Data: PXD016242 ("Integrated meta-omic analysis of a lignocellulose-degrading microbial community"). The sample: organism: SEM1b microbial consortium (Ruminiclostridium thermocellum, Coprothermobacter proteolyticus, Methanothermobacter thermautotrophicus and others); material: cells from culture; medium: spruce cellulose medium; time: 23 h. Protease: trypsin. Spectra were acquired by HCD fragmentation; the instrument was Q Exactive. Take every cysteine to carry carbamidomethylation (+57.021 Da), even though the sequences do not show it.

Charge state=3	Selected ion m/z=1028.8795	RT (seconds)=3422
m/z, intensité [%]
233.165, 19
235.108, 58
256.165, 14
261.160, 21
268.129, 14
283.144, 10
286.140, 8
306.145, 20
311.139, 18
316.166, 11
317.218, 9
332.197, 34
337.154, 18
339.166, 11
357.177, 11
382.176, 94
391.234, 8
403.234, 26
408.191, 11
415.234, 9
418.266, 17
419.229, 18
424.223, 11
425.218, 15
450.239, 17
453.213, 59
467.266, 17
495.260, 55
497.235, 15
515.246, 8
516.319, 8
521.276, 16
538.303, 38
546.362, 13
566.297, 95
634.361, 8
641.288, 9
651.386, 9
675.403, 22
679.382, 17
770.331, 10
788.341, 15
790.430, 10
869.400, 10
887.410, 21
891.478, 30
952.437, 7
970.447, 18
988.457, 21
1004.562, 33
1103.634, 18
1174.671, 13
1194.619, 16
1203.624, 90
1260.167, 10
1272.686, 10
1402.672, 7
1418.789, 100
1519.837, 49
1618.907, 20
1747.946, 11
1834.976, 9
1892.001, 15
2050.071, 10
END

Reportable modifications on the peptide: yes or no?
No reportable modification.

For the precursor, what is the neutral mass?
3083.617 Da, the result of (m/z minus 1.00728) times 3.

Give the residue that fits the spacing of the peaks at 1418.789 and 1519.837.
Here the gap is 101.048, a match for threonine (T) with its residue mass of 101.048.

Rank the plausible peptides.
AYFIAIPTSAGTGSEVTPFAVITDEKTGIK
Conf.: 0.99
Next best: -

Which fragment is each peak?
233.165 internal FI-CO; 235.108 b2; 261.160 internal FI; 268.129 internal PTS-H2O; 283.144 internal YF-CO; 286.140 internal PTS; 311.139 internal YF; 316.166 internal PFA; 317.218 y3; 332.197 internal FIA; 357.177 internal PTSA; 382.176 b3; 415.234 internal PFAV; 418.266 y4; 424.223 internal YFI; 467.266 a4; 495.260 b4; 515.246 internal PTSAGT; 538.303 a5; 546.362 y5; 566.297 b5; 651.386 a6; 675.403 y6; 679.382 b6; 790.430 y7; 891.478 y8; 1004.562 y9; 1103.634 y10; 1174.671 y11; 1194.619 y24-H2O++; 1203.624 y24++; 1260.167 y25++; 1418.789 y13; 1519.837 y14; 1618.907 y15; 1747.946 y16; 1834.976 y17; 1892.001 y18; 2050.071 y20

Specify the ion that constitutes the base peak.
Assignment for m/z 1418.789: y13, i.e. the last 13 residues (PFAVITDEKTGIK), charge 1+.